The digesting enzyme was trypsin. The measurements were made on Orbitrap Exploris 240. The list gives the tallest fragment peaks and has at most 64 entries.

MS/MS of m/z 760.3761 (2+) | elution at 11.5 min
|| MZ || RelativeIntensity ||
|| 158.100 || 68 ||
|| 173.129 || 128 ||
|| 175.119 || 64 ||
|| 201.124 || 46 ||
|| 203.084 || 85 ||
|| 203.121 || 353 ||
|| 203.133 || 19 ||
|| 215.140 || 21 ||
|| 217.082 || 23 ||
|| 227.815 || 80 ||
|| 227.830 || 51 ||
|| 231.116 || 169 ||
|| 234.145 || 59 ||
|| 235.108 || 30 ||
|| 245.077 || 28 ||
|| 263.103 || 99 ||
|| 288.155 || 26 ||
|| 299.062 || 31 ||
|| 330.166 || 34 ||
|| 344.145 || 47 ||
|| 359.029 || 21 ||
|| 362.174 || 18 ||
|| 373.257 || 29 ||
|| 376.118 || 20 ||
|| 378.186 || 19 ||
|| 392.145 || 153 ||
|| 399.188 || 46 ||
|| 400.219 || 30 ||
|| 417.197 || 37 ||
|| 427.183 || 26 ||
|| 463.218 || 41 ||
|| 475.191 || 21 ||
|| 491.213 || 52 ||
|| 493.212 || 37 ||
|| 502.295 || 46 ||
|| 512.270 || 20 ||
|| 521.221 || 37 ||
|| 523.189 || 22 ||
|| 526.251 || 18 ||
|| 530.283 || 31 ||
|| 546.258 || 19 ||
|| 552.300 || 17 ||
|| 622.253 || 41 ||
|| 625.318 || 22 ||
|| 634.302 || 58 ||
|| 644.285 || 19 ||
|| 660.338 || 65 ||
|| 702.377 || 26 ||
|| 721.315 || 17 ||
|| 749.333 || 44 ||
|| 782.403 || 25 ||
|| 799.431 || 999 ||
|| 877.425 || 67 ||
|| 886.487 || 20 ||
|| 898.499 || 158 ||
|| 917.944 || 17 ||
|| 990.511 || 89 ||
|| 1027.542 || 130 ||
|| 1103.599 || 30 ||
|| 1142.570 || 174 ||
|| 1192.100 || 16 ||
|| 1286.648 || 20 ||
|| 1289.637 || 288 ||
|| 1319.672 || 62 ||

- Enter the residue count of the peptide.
  It has 13 residues.

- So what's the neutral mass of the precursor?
  It comes to 1518.738 Da, via (m/z − 1.00728) × 2.

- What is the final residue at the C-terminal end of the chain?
  Arginine, symbol R.

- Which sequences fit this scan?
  {"MVFDEVPAEEVVR": "99%"}

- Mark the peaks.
  175.119 (y1) | 373.257 (y3) | 502.295 (y4) | 702.377 (y6) | 799.431 (y7) | 400.219 (y7(2+)) | 898.499 (y8) | 1027.542 (y9) | 1142.570 (y10) | 1289.637 (y11) | 231.116 (b2) | 378.186 (b3) | 493.212 (b4) | 622.253 (b5) | 782.403 (y7-NH3) | 203.121 (a2) | 217.082 (internal DE-CO) | 235.108 (internal FD-CO) | 245.077 (internal DE) | 263.103 (internal FD) | 344.145 (internal DEV) | 362.174 (internal VFD) | 392.145 (internal FDE) | 427.183 (internal PAEE) | 491.213 (internal VFDE) | 526.251 (internal PAEEV) | 625.318 (internal PAEEVV)